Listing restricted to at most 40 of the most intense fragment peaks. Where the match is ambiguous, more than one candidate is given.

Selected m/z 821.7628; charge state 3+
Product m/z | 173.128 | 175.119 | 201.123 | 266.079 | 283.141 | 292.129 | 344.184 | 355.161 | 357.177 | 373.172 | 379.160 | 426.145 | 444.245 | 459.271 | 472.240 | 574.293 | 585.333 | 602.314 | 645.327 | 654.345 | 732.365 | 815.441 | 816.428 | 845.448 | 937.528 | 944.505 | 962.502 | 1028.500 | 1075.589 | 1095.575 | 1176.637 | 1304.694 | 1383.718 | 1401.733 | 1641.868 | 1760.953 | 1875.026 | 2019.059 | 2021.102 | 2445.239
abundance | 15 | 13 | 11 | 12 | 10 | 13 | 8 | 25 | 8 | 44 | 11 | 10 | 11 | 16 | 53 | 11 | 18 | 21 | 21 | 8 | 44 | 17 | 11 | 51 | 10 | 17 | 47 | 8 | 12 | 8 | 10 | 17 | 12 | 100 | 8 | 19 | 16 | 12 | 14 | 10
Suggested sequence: [Carbamyl]-LTDVLSYQVPGTTTVLSADNGIR
Estimated probability: 90%
Other candidates: nothing close
Mods: carbamylation on the N-terminus; Elemental formula: C106H175N29O38; Intensity explained: 66%; Bond coverage: 12 of 22; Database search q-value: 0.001
Peak assignments: 173.128 [int LS-CO]; 175.119 [y_1]; 201.123 [int LS]; 292.129 [int YQ]; 355.161 [b_3-H2O]; 357.177 [int PGTT]; 373.172 [b_3]; 379.160 [int SYQ]; 444.245 [a_4]; 459.271 [y_4]; 472.240 [b_4]; 574.293 [y_5]; 585.333 [b_5]; 645.327 [y_6]; 654.345 [b_6-H2O]; 732.365 [y_7]; 845.448 [y_8]; 944.505 [y_9]; 1304.694 [y_13]; 1383.718 [y_14-H2O]; 1401.733 [y_14]

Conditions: The biological material was derived from Nematostella vectensis. Digestion: trypsin. Source instrument: Q Exactive. Fragment peaks have been charge-reduced to 1+ wherever their charge could be determined.